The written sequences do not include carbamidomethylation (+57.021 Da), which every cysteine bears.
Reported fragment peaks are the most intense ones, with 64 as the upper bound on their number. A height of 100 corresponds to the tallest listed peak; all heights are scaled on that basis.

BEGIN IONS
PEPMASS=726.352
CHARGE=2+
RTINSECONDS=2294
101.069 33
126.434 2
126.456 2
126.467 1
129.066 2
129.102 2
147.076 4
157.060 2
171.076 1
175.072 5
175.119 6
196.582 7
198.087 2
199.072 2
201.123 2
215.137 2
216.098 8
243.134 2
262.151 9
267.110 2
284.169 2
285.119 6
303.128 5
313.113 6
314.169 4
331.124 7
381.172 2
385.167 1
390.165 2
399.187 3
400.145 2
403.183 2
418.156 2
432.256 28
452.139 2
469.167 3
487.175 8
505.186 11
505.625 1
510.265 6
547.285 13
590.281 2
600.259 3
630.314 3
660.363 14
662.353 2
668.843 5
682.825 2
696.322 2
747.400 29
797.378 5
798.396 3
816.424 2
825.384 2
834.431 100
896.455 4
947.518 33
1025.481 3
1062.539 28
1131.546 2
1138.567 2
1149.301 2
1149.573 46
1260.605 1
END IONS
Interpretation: SSQSDISSIDGLSR - confident
Elemental formula: C57H98N18O26; Share of listed intensity explained: 77%; Cleavages seen: 12 of 13; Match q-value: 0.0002; Species: Sordaria macrospora; Measured neutral mass: 1450.689 Da; Termini: one end was not made by the enzyme
Ion assignments: 147.076 -> a_2; 157.060 -> b_2-H2O; 175.072 -> b_2; 175.119 -> y_1; 198.087 -> internal SQ-H2O; 201.123 -> internal IS; 216.098 -> internal SQ; 262.151 -> y_2; 285.119 -> b_3-H2O; 303.128 -> b_3; 313.113 -> internal QSD-H2O; 331.124 -> internal QSD; 390.165 -> b_4; 403.183 -> internal SDIS; 418.156 -> internal SQSD; 432.256 -> y_4; 487.175 -> b_5-H2O; 505.186 -> b_5; 547.285 -> y_5; 600.259 -> b_6-H2O; 630.314 -> y_12-H2O++; 660.363 -> y_6; 682.825 -> y_13++; 747.400 -> y_7; 816.424 -> y_8-H2O; 834.431 -> y_8; 947.518 -> y_9; 1062.539 -> y_10; 1131.546 -> y_11-H2O; 1149.573 -> y_11; 1260.605 -> y_12-NH3

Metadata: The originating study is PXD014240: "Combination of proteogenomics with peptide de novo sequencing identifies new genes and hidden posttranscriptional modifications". Sample from Sordaria macrospora. Sample details: strain: R19027 (wild type); genotype: wild type; genome: PRJNA391581; material: mycelium; time: 7 days; medium: BMM liquid medium; method: trypsin digestion, pH 8. Proteolysis: trypsin.